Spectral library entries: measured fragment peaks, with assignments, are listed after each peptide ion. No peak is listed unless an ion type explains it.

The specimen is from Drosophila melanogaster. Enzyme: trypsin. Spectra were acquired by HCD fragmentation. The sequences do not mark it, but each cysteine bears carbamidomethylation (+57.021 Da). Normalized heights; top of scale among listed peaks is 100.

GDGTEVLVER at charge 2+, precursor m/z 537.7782
102.056[6] = imm(E)
112.087[4] = imm(R-NH3)
131.082[13] = internal-GT-CO
141.066[7] = internal-GT-H2O
145.062[9] = a2
158.093[6] = y1-NH3
159.077[10] = internal-GT
173.057[20] = b2
175.120[41] = y1
185.165[3] = internal-VL-CO
201.124[6] = internal-EV-CO
212.067[4] = b3-H2O
213.088[4] = internal-TE-H2O
213.161[4] = internal-VL
229.119[6] = internal-EV
230.078[9] = b3
231.098[5] = internal-TE
256.093[4] = internal-DGT-H2O
270.109[11] = internal-GTE-H2O
274.104[4] = internal-DGT
287.136[6] = y2-NH3
288.120[5] = internal-GTE
304.163[19] = y2
313.115[14] = b4-H2O
331.126[7] = b4
342.203[3] = internal-EVL
386.203[5] = y3-NH3
387.188[4] = internal-GTEV
403.232[40] = y3
442.159[11] = b5-H2O
442.747[4] = y8-H2O^2
460.169[3] = b5
516.316[100] = y4
541.228[7] = b6-H2O
615.385[90] = y5
726.418[12] = y6-H2O
744.428[82] = y6
828.444[5] = y7-NH3
845.477[11] = y7
884.481[5] = y8-H2O
902.497[24] = y8
How sure: 0.99